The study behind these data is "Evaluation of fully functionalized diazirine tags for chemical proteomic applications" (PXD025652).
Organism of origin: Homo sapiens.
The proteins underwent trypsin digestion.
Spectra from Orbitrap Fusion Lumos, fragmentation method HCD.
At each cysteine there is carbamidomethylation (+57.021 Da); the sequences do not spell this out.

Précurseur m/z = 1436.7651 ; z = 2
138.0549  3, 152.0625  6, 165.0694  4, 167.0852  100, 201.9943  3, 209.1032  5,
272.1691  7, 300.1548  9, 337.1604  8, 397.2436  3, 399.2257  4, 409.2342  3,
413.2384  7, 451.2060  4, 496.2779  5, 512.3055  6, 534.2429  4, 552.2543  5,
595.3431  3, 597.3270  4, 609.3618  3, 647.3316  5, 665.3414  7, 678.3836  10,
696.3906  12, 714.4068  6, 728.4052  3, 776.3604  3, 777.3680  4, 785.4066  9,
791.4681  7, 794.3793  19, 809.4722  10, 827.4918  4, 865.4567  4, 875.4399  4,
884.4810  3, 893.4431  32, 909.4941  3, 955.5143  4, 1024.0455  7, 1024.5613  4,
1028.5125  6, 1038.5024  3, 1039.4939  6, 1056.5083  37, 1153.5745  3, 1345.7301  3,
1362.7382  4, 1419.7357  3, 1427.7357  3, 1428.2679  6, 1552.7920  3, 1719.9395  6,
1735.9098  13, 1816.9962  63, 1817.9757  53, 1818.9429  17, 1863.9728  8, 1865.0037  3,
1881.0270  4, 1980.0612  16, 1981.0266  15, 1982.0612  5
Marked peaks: y2 +PR at 272.1691, y3 +H at 409.2342, y7 at 785.4066, y8 +V at 884.4810, y9 +A at 955.5143, y12 +FFL at 1362.7382, y15 +PFL at 1719.9395, y16 +P at 1816.9962, y17 +Y at 1980.0612, b2 +AH at 209.1032, b3 +Q at 337.1604, b4 +N at 451.2060, b5 +T at 552.2543, b6 +L at 665.3414, b7 +E at 794.3793, b8 +V at 893.4431, b9 +Y at 1056.5083, b10 +P at 1153.5745, y12-NH3 at 1345.7301, b5-H2O at 534.2429, b6-H2O at 647.3316, b7-H2O at 776.3604, b7-NH3 at 777.3680, b8-H2O at 875.4399, b9-H2O at 1038.5024, b9-NH3 at 1039.4939, a8 at 865.4567, a9 at 1028.5125, precursor-H2O(2+) at 1427.7357
Rank 1: AHQNTLEVYPPFLFFLAVGGVYHPR
Estimated probability: 90%
Chemical formula: C139H198N34O33
Monoisotopic mass: 2871.4861 Da
Precursor error: +10.3 ppm
Intensity explained: 44%
Cleavages seen: 15 of 24
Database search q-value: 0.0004
Protein: Glutathione S-transferase 3, mitochondrial (MGST3, O14880)
Protein positions: 60-84
Taxon: Homo sapiens
Measured neutral mass: 2871.516 Da